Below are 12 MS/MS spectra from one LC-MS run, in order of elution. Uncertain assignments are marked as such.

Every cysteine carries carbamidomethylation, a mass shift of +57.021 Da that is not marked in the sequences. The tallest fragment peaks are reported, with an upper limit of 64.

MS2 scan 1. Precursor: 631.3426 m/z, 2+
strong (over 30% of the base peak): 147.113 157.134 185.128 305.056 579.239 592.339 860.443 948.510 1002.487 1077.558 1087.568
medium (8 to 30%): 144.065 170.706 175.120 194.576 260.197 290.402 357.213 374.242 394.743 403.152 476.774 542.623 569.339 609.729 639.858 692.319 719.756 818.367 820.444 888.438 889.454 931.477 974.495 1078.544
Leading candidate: ALEQDLPVNIK and a sodium ion in place of a proton (+21.982 Da), position not fixed by the fragments
Confidence in the match: fairly high
Matched peaks: y1 +K at 147.11, y2 +I at 260.20, y3 +N at 374.24, y7 at 820.44, y8 +Q at 948.51, y9 +E at 1077.56, b2 +AL at 185.13, b5 +EQD(na) at 579.24, b6 +L at 692.32, b8 +PV at 888.44, b9 +N at 1002.49, y3-17 at 357.21, y8-17 at 931.48, a2 at 157.13, a9 at 974.50

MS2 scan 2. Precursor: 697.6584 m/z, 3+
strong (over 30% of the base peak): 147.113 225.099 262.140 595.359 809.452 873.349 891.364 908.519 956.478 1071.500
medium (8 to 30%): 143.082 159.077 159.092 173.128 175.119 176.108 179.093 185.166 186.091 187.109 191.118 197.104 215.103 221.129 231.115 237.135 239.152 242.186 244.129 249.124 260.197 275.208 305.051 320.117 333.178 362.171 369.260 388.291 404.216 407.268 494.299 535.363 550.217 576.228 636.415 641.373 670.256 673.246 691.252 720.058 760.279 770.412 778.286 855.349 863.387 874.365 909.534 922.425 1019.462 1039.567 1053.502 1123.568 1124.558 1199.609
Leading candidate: HSMGYDSLKN(deam)GEEFSFLK isolated at M+1
Confidence in the match: fairly high
Modified residues: deamidation on N10
Theoretical neutral mass: 2088.9463 Da
Backbone bonds with an ion: 13 of 17
Order not shown by the fragments: H1-S2, M3-Y5, G11-E12
Matched peaks: y1 +K at 147.11, y2 +L at 260.20, y3 +F at 407.27, y4 +S at 494.30, y5 +F at 641.37, y6 +E at 770.41, y8 +GE at 956.48, y9 +N(deam) at 1071.50, y10 +K at 1199.61, b2 +HS at 225.10, b5 +MGY at 576.23, b6 +D at 691.25, b7 +S at 778.29, b8 +L at 891.36, b9 +K at 1019.46, y2-18 at 242.19, y9-18 at 1053.50, b6-18 at 673.25, b7-18 at 760.28, b8-18 at 873.35, a2 at 197.10, int. KN(deam) at 244.13

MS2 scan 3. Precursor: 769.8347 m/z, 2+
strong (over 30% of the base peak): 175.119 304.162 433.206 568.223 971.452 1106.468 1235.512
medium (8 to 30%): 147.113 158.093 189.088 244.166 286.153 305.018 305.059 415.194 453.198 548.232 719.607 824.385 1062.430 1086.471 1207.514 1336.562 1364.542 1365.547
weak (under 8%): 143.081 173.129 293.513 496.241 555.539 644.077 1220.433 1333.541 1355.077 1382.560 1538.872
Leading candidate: TSLEDFYLDEER and a sodium ion in place of a proton (+21.982 Da), position not fixed by the fragments
Confidence in the match: fairly high
Matched peaks: y1 +R at 175.12, y2 +E at 304.16, y3 +E at 433.21, y4 +D at 548.23, y6 +YL at 824.39, y7 +F at 971.45, y8 +D at 1086.47, b2 +TS at 189.09, b4 +LE(na) at 453.20, b5 +D at 568.22, b9 at 1106.47, b10 +E at 1235.51, b11 +E at 1364.54, y1-17 at 158.09, y2-18 at 286.15, y3-18 at 415.19, a10 at 1207.51, a11 at 1336.56, b11 M+1 at 1365.55

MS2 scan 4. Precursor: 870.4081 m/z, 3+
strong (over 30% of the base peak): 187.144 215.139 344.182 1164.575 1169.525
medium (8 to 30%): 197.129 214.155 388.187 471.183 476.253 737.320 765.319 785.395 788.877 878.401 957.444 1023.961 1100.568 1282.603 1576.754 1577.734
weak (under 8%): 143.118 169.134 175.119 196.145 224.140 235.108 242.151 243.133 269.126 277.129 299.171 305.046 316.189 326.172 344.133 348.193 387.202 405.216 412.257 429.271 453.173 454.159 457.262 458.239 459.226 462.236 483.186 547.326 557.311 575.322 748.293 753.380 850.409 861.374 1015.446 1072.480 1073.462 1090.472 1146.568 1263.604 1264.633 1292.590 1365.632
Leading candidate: unknown

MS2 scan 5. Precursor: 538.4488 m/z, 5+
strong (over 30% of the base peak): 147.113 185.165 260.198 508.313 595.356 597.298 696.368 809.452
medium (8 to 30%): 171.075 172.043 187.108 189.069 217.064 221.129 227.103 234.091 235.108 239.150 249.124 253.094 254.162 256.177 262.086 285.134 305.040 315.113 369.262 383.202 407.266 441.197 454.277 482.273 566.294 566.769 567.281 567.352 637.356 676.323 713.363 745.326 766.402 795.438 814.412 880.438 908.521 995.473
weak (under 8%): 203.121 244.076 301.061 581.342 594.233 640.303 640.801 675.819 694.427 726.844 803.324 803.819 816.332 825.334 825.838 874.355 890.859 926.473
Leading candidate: no confident match

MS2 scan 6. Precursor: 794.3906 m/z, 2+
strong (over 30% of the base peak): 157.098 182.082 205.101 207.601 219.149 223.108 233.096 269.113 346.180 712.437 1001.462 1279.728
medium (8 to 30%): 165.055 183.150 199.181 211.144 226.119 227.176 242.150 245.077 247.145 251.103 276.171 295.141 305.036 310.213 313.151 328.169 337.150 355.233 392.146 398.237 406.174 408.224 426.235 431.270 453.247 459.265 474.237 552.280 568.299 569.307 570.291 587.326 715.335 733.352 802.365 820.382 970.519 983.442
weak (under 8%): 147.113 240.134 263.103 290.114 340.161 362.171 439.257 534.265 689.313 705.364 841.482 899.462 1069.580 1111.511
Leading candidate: TMLLQPAGSLGSYSY
Confidence in the match: high
Modified residues: none
Theoretical neutral mass: 1586.7650 Da
Precursor mass error: +1.0 ppm
Backbone bonds with an ion: 8 of 14
Order not shown by the fragments: T1-M2, P6-S9, L10-G11, S12-Y13
Matched peaks: y1 +Y at 182.08, y2 +S at 269.11, y6 at 689.31, y10 at 1001.46, b2 +TM at 233.10, b3 +L at 346.18, b4 +L at 459.27, b5 +Q at 587.33, b9 at 899.46, b11 +LG at 1069.58, y2-18 at 251.10, y10-18 at 983.44, y11-18 at 1111.51, b3-18 at 328.17, b5-18 at 569.31, b5-17 at 570.29, a2 at 205.10, a4 at 431.27, int. LL-28 at 199.18, int. QP at 226.12, int. LL at 227.18, int. LQ at 242.15, int. PAGS at 313.15, int. LLQ at 355.23, int. PAGSL at 426.24

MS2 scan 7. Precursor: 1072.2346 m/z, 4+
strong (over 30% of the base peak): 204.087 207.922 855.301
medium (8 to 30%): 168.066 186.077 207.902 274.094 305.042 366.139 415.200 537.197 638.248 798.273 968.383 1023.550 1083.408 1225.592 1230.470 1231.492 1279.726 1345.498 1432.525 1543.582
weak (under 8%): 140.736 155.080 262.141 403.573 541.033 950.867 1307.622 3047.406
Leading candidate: TNTFRPTM(ox)PEEVTRPNYPGIMYLQSDFDLGCTCDDK isolated at M+1
Confidence in the match: very low
Other possibilities: TNTFRPTMPEEVTRPNYP(ox)GIMYLQSDFDLGCTCDDK isolated at M+1 (very low); TNTFRPTMPEEVTRPNYPGIM(ox)YLQSDFDLGCTCDDK isolated at M+1 (very low)
Localization is not certain.
Matched peaks (top candidate): y2 +DK at 262.14, y4 +CD at 537.20, y5 +T at 638.25, y6 +C at 798.27, y7 +G at 855.30, y8 +L at 968.38, y9 +D at 1083.41, y10 +F at 1230.47, y11 +D at 1345.50, y12 +S at 1432.53, y13-17 at 1543.58

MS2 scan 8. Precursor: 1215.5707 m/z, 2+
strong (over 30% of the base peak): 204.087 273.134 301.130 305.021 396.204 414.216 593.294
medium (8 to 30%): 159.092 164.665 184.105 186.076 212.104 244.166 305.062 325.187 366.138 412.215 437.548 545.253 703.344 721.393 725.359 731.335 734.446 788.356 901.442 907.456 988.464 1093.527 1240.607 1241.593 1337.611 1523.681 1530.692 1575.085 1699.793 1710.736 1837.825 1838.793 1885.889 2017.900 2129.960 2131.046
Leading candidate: HYLMWGLSSDFWGEKPNLSY
Confidence in the match: high
Modified residues: none
Theoretical neutral mass: 2429.1151 Da
Precursor mass error: +4.9 ppm
Backbone bonds with an ion: 12 of 19
Order not shown by the fragments: H1-Y2, S9-D10, G13-E14, P16-Y20
Matched peaks: y5 at 593.29, y6 +K at 721.39, y8 +GE at 907.46, y9 +W at 1093.53, y10 +F at 1240.61, y15 at 1699.79, y16 +W at 1885.89, y18 +LM at 2129.96, b2 +HY at 301.13, b3 +L at 414.22, b4 +M at 545.25, b5 +W at 731.34, b6 +G at 788.36, b7 +L at 901.44, b8 +S at 988.46, b11 +SDF at 1337.61, b12 +W at 1523.68, b15 +GEK at 1837.83, b3-18 at 396.20, a2 at 273.13, a5 at 703.34, int. PN at 212.10, int. PNL at 325.19, imm(W) at 159.09

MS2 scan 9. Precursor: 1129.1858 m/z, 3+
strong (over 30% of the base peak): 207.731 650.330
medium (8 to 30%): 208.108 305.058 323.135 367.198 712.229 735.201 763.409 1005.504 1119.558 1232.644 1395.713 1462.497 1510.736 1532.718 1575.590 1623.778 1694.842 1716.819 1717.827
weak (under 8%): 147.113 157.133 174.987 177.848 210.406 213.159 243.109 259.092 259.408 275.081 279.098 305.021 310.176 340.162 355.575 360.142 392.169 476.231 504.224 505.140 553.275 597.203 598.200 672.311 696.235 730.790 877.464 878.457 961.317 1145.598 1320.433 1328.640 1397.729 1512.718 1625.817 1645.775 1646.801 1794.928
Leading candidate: QPNCDDPETEEAALVAIDYINQNLPWGYK with a sodium ion in place of a proton (+21.982 Da); the site is not settled
Confidence in the match: fairly high
Matched peaks: y1 +K at 147.11, y2 +Y at 310.18, y3 +G at 367.20, y4 +W at 553.28, y5 +P at 650.33, y6 +L at 763.41, y7 +N at 877.46, y8 +Q at 1005.50, y9 +N at 1119.56, y10 +I at 1232.64, y11 +Y at 1395.71, y12 +D(na) at 1532.72, y13 +I at 1645.78, y14 +A at 1716.82, y23^2+ at 1328.64, b3 +QPN at 340.16, b2-18 at 208.11, b3-17 at 323.14, b5-18 at 597.20, b5-17 at 598.20, b6-18 at 712.23, int. LV at 213.16, int. NQ at 243.11, int. EE at 259.09, int. NC at 275.08, int. ETE at 360.14, int. PWGY at 504.22, y14 M+1 at 1717.83

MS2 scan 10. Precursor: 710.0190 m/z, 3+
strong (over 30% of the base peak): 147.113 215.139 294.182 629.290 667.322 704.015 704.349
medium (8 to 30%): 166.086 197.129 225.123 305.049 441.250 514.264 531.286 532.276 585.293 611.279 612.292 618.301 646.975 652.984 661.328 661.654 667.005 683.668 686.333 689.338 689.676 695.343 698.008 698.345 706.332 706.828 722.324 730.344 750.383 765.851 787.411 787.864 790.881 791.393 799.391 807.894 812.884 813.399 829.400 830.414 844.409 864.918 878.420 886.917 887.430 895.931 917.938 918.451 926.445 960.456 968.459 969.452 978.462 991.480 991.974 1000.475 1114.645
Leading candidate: unknown

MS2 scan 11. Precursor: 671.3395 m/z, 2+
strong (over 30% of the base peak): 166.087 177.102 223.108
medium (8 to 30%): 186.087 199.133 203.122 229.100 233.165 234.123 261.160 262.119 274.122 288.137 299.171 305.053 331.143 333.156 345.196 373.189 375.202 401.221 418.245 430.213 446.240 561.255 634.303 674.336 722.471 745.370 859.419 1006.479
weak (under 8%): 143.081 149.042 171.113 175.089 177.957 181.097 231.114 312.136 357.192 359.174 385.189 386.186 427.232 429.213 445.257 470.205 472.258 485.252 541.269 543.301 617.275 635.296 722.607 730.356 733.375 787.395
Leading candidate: AAMVGMLANFLGF
Confidence in the match: high
Modified residues: none
Theoretical neutral mass: 1340.6621 Da
Precursor mass error: +1.7 ppm
Backbone bonds with an ion: 11 of 12
Order not shown by the fragments: none
Matched peaks: y1 +F at 166.09, y2 +G at 223.11, b2 +AA at 143.08, b3 +M at 274.12, b4 +V at 373.19, b5 +G at 430.21, b6 +M at 561.26, b7 +L at 674.34, b8 +A at 745.37, b9 +N at 859.42, b10 +F at 1006.48, a4 at 345.20, int. MVG at 288.14, int. LAN at 299.17, int. ANF at 333.16, int. AMVG at 359.17, int. NFL at 375.20, int. VGML at 401.22, int. LANF at 446.24

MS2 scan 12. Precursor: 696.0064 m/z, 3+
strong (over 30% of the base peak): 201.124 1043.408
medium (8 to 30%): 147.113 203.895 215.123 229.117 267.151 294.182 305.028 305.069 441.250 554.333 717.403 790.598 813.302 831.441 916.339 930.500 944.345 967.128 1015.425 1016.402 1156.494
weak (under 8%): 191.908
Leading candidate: DLDSQTMMVLVNYIFFK and a sodium ion in place of a proton (+21.982 Da), position not fixed by the fragments
Confidence in the match: fairly high
Matched peaks: y1 +K at 147.11, y2 +F at 294.18, y3 +F at 441.25, y4 +I at 554.33, y5 +Y at 717.40, y6 +N at 831.44, y7 +V at 930.50, b2 +DL at 229.12, b7 at 813.30, b8 +M at 944.35, b9 +V at 1043.41, b10 +L at 1156.49, a2 at 201.12, a9 at 1015.43

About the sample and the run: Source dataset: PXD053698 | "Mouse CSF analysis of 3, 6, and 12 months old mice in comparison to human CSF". The study covers Homo sapiens and Mus musculus. The study develops an improved cisterna magna sampling method that yields larger volumes of blood-free cerebrospinal fluid from individual mice. Mouse CSF from wild-type mice at 3, 6 and 12 months, including repeated sampling of the same mice, was profiled by label-free proteomics and compared with human CSF from subjects without neurological disease. The sample: clinical group: no history of neurological disease; material: cerebrospinal fluid. The proteins were cleaved with trypsin. For these measurements the instrument was Q Exactive and fragmentation was done by HCD.